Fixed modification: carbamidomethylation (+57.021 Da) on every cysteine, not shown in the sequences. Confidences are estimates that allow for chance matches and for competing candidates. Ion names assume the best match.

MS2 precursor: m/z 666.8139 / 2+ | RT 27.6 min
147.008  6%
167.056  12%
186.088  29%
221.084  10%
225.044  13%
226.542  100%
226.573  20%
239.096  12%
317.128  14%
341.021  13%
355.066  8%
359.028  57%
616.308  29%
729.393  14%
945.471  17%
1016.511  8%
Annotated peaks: b2 = 186.088 | b3 = 317.128 | y5 = 616.308 | y6 = 729.393 | y8 = 945.471 | y9 = 1016.511
Ranked matches:
#1 ANMATDIPESQR: high, 90%
Mods: none; Molecular formula: C53H89N17O21S; Calculated monoisotopic mass: 1331.6140 Da; Explained intensity: 31%; Neutral mass: 1331.613 Da; Order taken from the database: A1-N2, T5-D6, P8-R12

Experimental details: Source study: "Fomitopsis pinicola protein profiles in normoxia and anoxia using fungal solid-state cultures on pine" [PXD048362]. The sample under study is from Fomitopsis pinicola. Digestion enzyme: trypsin. Instrument = Orbitrap Exploris 480.